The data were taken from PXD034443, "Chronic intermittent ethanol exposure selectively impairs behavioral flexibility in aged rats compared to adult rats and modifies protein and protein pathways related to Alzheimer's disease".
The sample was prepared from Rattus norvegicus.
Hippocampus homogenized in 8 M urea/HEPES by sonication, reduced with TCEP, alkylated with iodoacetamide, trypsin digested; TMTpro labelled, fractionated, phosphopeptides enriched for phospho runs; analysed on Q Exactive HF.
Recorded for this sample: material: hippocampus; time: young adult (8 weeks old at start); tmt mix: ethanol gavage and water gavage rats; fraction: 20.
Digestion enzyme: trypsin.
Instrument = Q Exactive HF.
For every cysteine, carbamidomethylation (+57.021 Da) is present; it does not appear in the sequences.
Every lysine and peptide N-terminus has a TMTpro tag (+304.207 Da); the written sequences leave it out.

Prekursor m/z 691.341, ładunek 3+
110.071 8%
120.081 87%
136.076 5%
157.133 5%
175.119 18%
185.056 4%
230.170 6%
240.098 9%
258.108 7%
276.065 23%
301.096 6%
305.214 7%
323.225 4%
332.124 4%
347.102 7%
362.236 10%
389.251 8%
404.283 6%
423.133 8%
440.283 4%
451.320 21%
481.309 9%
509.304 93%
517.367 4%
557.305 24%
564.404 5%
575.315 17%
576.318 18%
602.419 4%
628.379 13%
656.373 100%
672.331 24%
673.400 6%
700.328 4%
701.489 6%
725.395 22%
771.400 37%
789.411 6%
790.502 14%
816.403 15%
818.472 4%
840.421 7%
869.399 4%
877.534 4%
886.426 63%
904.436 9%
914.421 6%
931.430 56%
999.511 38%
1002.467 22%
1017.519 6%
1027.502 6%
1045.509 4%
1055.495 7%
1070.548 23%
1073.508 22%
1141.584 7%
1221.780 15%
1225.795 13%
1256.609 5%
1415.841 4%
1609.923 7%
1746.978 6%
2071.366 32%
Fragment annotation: no assignments
Peptide candidates: unassigned
Precursor neutral mass: 2071.001 Da